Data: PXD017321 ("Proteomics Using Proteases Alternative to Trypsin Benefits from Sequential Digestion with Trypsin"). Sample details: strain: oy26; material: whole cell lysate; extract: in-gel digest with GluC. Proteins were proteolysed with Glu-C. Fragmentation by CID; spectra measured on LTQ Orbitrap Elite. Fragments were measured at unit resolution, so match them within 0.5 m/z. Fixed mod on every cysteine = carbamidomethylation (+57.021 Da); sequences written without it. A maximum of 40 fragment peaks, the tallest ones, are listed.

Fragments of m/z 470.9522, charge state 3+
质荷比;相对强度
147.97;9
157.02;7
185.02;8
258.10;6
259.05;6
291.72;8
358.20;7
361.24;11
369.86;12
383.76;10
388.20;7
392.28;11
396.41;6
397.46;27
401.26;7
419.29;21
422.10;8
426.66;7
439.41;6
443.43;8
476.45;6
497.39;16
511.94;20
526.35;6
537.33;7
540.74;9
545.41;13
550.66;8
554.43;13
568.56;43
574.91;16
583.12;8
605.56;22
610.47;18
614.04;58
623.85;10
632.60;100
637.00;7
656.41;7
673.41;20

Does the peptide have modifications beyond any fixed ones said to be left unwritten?
None.

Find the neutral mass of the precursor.
1409.835 Da, found by subtracting 1.00728 from the m/z and multiplying the difference by 3.

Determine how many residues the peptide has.
Length: 12 residues.

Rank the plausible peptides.
AIKLAIQQRIQE
Assignment confidence: very high, 99%

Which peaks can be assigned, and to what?
y1 147.97 | y4 545.41 | y5 673.41 | y6^2 401.26 | y10^2 614.04 | b2 185.02 | b5 497.39 | b6 610.47 | b7^2 369.86 | b9^2 511.94 | b10^2 568.56 | b11^2 632.60 | y2-18 258.10 | y5-17 656.41 | y6-18^2 392.28

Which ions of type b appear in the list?
b2, b5, b6, b7, b9, b10 and b11.